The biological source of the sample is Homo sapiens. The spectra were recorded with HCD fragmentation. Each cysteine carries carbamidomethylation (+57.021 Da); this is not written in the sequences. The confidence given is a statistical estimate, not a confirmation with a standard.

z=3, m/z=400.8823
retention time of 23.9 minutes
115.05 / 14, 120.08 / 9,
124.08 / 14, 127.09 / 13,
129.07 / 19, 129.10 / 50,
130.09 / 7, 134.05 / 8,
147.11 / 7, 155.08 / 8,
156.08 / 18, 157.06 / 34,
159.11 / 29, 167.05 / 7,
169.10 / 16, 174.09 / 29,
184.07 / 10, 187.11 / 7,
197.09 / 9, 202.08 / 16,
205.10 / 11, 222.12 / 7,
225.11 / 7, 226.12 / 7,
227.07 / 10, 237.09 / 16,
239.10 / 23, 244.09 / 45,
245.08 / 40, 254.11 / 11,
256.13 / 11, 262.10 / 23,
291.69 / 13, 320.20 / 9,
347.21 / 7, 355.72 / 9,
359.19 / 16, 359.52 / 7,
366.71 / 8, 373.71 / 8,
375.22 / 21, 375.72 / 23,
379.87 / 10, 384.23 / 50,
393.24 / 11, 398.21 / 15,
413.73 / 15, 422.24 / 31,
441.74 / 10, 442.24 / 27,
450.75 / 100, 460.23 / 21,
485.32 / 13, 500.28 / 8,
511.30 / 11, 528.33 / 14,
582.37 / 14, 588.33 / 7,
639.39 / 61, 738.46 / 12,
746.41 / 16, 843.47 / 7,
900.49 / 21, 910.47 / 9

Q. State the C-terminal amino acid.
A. Aspartate (D)

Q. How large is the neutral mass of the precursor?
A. The calculation (m/z − 1.00728) × 3 returns 1199.625 Da.

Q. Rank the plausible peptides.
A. NSVGPSRLKQD (0.99)

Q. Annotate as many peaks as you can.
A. 134.05 = y1, 174.09 = a2, 184.07 = b2-H2O, 202.08 = b2, 244.09 = y2-H2O, 245.08 = y2-NH3, 262.10 = y2, 373.71 = y6++, 398.21 = int GPSR, 413.73 = y7-NH3++, 422.24 = y7++, 441.74 = y8-H2O++, 442.24 = y8-NH3++, 450.75 = y8++, 485.32 = int SRLK, 500.28 = y9++, 582.37 = int PSRLK, 746.41 = y6, 843.47 = y7, 900.49 = y8

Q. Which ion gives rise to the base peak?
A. The peak at m/z 450.75 is assigned to y8++, which represents the last 8 residues (GPSRLKQD), charge 2+.

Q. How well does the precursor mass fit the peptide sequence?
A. The calculated m/z equals 400.8826; accordingly, the error equals -0.6 ppm.

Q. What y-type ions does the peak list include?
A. y1, y2, y6, y7, y8 and y9.